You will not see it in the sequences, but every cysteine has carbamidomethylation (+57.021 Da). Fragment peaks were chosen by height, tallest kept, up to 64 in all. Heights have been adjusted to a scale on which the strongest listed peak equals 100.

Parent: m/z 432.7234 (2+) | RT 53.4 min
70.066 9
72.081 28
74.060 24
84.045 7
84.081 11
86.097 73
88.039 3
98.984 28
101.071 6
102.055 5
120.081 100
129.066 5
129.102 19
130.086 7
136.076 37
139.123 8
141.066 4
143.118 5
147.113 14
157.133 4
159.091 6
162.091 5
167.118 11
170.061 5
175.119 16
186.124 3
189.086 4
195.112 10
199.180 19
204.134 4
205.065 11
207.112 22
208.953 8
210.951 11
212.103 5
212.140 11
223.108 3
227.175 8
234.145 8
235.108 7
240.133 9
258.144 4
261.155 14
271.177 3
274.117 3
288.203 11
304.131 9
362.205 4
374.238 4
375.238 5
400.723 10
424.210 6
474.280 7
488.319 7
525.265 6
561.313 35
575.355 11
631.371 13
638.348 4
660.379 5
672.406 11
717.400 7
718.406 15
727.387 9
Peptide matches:
1. M(ox)GVSWIR (near certain)
Modified residues: oxidation on M1
Precursor mass error: -0.1 ppm
Intensity explained: 31%
Observed mass: 863.432 Da
Residues the ladder does not order: none
Fragment assignments: 72.08 immonium V; 86.10 immonium L/I; 141.07 b2-CH4SO; 159.09 immonium W; 175.12 y1; 205.07 b2; 240.13 b3-CH4SO; 271.18 y2-NH3; 288.20 y2; 304.13 b3; 400.72 precursor-CH4SO^2+; 424.21 precursor-NH3^2+; 474.28 y3; 561.31 y4; 660.38 y5; 717.40 y6

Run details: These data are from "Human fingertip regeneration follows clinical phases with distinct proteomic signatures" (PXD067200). This sample is of Homo sapiens origin. Wound fluid proteins separated by gel; gel regions excised, reduced, alkylated, in-gel trypsin digested; retention time peptide standards spiked; nano-LC with trap column, 90 min gradient; Q Exactive HF data-dependent acquisition, label-free. Recorded for this sample: material: wound fluid; clinical group: fingertip amputation wound; treatment: silicone finger cap. Peptides were produced with trypsin as the protease. What were the spectra measured on? Q Exactive HF.